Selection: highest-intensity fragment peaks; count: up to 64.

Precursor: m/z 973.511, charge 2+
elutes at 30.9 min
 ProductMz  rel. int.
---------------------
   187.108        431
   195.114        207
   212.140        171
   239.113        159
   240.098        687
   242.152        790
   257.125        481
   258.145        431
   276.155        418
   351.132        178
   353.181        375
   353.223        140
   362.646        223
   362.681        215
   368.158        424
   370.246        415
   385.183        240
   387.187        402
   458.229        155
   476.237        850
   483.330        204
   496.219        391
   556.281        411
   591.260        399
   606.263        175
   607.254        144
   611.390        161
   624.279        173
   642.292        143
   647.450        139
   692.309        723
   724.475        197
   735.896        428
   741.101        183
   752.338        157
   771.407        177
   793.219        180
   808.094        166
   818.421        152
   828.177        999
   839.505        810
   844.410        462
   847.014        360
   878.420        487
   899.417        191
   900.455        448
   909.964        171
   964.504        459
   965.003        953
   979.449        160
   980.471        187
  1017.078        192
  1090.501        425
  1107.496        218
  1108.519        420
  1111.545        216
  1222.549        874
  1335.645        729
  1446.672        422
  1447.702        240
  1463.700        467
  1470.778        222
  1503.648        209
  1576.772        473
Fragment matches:
276.155 → y2
476.237 → y4
591.260 → y5
692.309 → y6
878.420 → y7
979.449 → y8
1222.549 → y10
1335.645 → y11
1463.700 → y12
1576.772 → y13
370.246 → b3
483.330 → b4
611.390 → b5
724.475 → b6
839.505 → b7
1470.778 → b12
735.896 → b12++
771.407 → b13++
900.455 → b15++
258.145 → y2-H2O
387.187 → y3-H2O
458.229 → y4-H2O
1090.501 → y9-NH3
1446.672 → y12-NH3
844.410 → y14-NH3++
353.223 → b3-NH3
964.504 → precursor-H2O++
965.003 → precursor-NH3++
242.152 → int. LQ
Leading candidate: KLQLQLDQTK(+58.01)TDAEEK
P(correct): 75%
Other contenders: none
Measured neutral mass: 1945.007 Da

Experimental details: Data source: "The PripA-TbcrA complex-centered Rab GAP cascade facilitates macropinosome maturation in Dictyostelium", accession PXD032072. The sample comes from Dictyostelium discoideum. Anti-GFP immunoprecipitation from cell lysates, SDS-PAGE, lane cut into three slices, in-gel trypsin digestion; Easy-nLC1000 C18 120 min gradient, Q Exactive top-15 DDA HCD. Proteins were digested with trypsin. Spectra were recorded on Q Exactive using HCD fragmentation.